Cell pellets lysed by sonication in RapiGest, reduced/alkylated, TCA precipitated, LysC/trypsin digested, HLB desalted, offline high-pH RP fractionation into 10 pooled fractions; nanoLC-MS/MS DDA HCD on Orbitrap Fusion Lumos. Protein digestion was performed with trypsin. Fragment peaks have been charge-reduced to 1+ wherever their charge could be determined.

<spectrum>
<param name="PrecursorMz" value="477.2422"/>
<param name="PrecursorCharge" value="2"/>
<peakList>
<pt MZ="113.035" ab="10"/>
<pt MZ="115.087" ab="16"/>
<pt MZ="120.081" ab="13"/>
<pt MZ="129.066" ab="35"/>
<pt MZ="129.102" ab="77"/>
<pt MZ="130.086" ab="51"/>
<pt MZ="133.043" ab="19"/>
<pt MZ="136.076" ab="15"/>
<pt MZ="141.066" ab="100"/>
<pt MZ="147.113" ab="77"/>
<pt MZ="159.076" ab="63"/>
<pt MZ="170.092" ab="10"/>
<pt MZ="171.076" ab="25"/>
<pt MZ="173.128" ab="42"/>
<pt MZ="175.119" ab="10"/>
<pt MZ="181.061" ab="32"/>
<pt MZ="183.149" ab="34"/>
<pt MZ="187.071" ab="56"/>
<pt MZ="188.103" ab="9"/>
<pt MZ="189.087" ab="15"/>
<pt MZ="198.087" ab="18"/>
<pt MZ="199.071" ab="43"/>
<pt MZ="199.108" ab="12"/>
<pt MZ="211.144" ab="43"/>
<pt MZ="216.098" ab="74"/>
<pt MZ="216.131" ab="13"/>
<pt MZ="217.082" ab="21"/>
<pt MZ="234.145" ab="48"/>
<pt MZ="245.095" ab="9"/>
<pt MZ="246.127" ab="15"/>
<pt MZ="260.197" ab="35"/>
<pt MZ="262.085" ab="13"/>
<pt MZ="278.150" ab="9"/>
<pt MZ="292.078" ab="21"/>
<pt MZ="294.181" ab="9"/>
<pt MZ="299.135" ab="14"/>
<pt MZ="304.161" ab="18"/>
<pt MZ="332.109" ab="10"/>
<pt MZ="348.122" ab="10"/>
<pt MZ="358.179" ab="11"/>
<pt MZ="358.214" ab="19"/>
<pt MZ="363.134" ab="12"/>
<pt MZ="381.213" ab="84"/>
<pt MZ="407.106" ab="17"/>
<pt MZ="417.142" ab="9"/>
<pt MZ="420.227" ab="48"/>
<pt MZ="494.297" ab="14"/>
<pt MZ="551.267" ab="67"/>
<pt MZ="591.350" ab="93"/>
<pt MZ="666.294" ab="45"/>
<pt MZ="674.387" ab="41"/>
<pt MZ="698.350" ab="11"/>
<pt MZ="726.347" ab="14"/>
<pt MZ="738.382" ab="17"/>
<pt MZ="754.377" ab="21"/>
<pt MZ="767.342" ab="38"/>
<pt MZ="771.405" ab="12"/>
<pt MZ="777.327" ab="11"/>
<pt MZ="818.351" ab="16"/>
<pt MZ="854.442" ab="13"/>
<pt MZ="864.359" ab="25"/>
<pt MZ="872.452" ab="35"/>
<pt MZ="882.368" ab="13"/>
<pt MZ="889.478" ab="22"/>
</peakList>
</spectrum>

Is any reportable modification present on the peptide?
Yep: oxidation on M3.

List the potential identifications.
TNM[Oxidation]PIFSK
ID confidence: high, 99%

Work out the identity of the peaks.
147.113: y1 | 234.145: y2 | 381.213: y3 | 494.297: y4 | 591.350: y5 | 738.382: y6 | 216.098: b2 | 363.134: b3 | 129.102: y1-H2O | 130.086: y1-NH3 | 216.131: y2-H2O | 674.387: y6-CH4SO | 198.087: b2-H2O | 199.071: b2-NH3 | 299.135: b3-CH4SO | 188.103: a2 | 358.179: int. M[Oxidation]PI | 358.214: int. PIF | 120.081: immonium F

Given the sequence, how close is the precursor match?
The deviation from the calculated m/z of 477.2417 is +1.1 ppm.